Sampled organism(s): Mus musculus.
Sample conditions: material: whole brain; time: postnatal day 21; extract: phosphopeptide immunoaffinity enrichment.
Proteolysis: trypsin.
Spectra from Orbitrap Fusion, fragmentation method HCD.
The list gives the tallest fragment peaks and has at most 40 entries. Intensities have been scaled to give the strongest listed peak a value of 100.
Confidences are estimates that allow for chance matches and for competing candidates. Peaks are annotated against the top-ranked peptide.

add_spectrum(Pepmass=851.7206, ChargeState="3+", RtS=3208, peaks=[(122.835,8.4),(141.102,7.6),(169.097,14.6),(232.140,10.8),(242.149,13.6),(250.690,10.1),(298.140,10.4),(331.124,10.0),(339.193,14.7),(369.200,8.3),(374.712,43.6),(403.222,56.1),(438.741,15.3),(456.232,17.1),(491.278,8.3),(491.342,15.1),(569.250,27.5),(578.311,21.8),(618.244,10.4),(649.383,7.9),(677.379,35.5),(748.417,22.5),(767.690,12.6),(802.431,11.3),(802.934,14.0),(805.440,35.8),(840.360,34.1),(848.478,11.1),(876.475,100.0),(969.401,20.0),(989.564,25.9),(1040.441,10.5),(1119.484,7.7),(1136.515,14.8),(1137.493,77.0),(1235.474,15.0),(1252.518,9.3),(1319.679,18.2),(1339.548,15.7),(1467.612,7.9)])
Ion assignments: y2 +GR at 232.14, y3 +H at 369.20, y4 +S at 456.23, b2 +(+304.21)-AD at 491.28, b3 +S at 578.31, b4 +V at 677.38, b5 +A at 748.42, b6 +G at 805.44, b7 +A at 876.48, b8 +I at 989.56, b11 +QSD at 1319.68, y11-98 at 1136.52, a4 at 649.38, a7 at 848.48, int(GAI) at 242.15, int(PAE) at 298.14, int(QSD) at 331.12
Candidates, best first:
1) (+304.21)-ADSVAGAIQSDPAEGS(+79.97)QESHGR | 0.75
2) (+304.21)-ADSVAGAIQS(+79.97)DPAEGSQESHGR | 0.20
Protein match: Receptor-type tyrosine-protein phosphatase N2 (Ptprn2, P80560) | Protein's organism: Mus musculus